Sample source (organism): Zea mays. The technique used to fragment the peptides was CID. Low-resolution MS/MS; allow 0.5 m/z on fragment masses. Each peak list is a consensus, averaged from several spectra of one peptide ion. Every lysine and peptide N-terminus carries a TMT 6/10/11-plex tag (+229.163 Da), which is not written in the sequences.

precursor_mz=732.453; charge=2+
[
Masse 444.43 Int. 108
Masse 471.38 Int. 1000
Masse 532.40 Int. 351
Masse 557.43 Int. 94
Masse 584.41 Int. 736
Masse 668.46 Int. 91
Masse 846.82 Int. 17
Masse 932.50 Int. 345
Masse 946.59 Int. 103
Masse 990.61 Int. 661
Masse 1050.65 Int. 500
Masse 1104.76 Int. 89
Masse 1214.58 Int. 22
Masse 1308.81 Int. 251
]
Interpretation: ALGIAYNVGK 90%
Share of listed intensity explained: 67%
Cleavages seen: 4 of 9
Order not shown by the fragments: A1-L2, A5-N7, V8-K10
Peak labels: 471.38 -> b_3; 532.40 -> y_3; 584.41 -> b_4; 932.50 -> b_7; 1050.65 -> y_8